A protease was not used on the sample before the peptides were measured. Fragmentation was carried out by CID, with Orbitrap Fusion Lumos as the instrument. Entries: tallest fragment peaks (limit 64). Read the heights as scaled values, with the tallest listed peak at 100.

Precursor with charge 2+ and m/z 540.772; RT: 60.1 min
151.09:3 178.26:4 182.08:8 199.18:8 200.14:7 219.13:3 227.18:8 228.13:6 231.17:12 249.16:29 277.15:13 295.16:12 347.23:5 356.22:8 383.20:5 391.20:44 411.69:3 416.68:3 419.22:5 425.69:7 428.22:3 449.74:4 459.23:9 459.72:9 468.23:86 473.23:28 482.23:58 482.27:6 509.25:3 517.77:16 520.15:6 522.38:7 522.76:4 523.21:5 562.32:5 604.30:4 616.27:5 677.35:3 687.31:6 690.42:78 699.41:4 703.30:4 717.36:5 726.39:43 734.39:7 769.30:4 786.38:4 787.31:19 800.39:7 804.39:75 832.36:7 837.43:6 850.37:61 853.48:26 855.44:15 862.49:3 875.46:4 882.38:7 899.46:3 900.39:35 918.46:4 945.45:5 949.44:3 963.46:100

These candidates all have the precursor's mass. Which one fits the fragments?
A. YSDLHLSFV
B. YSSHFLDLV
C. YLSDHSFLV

YLSDHSFLV, candidate C. Matched b and y ions stand at 3 for A, 5 for B and 10 for C.

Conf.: secure, 99%
Ion assignments:
y2 +LV	231.17
y6	717.36
y7 +S	804.39
b2 +YL	277.15
b5 +SDH	616.27
b6 +S	703.30
b7 +F	850.37
b7++	425.69
b8 +L	963.46
b8++	482.23
y7-H2O	786.38
y8-H2O	899.46
b7-H2O	832.36
b7-H2O++	416.68
b8-H2O	945.45
b8-H2O++	473.23
a2	249.16
Looks chimeric with: NLYPFVKTV (2+), giving y2 219.13, b2 228.13, y3 347.23, b3 391.20, y6 690.42, b6 734.39, y7 853.48